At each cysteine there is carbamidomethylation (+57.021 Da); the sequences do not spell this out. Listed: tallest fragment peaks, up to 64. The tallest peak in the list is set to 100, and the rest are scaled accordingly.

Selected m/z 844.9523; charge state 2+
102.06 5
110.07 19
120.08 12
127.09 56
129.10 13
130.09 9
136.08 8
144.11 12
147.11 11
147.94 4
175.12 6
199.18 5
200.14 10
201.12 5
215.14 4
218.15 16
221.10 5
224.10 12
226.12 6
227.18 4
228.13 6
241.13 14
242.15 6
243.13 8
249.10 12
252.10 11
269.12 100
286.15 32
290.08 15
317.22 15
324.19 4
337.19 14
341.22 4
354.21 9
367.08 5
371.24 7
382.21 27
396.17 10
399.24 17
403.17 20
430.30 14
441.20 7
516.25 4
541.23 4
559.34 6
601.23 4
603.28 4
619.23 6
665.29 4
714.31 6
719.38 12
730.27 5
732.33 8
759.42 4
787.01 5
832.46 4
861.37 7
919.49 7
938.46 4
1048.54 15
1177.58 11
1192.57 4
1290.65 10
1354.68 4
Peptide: [+43.0058]-KNILEESLCELVAK
Estimated confidence: 0.95
PTMs: carbamylation on the N-terminus; Monoisotopic mass: 1687.8815 Da; Error: +5.1 ppm; Bond coverage: 12 of 13; Protein's organism: Homo sapiens; Measured neutral mass: 1687.890 Da
Peak labels:
102.06 E immonium
129.10 y1-H2O
130.09 y1-NH3
144.11 a1
147.11 y1
199.18 internal IL-CO
200.14 y2-H2O
201.12 y2-NH3
215.14 internal LE-CO
218.15 y2
227.18 internal IL
228.13 internal NI
243.13 internal LE
269.12 b2-NH3
286.15 b2
290.08 internal CE
317.22 y3
341.22 internal NIL
371.24 a3
382.21 b3-NH3
399.24 b3
403.17 internal LCE
430.30 y4
516.25 internal LCEL
559.34 y5
719.38 y6
832.46 y7
919.49 y8
1048.54 y9
1177.58 y10
1290.65 y11

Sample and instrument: Sampled organism(s): Homo sapiens. The sample: clinical group: histologically normal; time: adult; material: CD4+ T cells; extract: SDS-PAGE gel protein fractionation; method: gel fractionation, LTQ Orbitrap Velos; fraction: 39. Enzyme used for proteolysis: trypsin. The peptide ions were fragmented by HCD.